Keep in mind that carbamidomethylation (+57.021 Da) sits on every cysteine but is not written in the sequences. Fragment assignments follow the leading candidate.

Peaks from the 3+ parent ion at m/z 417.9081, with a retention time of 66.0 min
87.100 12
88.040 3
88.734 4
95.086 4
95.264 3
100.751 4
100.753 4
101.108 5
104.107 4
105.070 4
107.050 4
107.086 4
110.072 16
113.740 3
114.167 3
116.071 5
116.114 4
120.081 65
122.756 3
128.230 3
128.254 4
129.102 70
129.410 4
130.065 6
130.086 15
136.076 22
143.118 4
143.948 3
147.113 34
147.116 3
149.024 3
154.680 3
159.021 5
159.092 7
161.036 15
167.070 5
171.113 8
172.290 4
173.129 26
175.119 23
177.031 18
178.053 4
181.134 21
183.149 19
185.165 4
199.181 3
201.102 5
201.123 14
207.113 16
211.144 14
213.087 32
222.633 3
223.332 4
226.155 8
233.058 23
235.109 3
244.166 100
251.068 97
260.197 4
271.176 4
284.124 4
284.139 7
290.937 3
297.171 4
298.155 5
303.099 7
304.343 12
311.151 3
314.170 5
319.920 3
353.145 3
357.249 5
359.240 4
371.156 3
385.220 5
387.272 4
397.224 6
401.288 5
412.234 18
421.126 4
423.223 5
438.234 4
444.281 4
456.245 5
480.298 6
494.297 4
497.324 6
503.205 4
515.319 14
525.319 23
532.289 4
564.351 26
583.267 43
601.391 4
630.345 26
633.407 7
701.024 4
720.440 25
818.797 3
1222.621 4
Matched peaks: 147.113 -> y1, 244.166 -> y2, 357.249 -> y3, 444.281 -> y4, 515.319 -> y5, 630.345 -> y6, 412.234 -> b3, 525.319 -> b4, 129.102 -> y1-H2O, 130.086 -> y1-NH3, 226.155 -> y2-H2O, 297.171 -> b2-H2O, 298.155 -> b2-NH3, 101.108 -> a1, 497.324 -> a4, 284.124 -> PDA internal, 371.156 -> PDAS internal, 397.224 -> WPL internal, 423.223 -> PLPD internal, 88.040 -> imm D, 159.092 -> imm W
Best match: KWPLPDASLPK
Est. probability: 99%
Mods: none
Share of listed intensity explained: 32%
Cleavages seen: 8 of 10
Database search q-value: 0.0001
Stretches of unproven order: K1-P3

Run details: Digestion: trypsin. Instrument for these spectra: Q Exactive.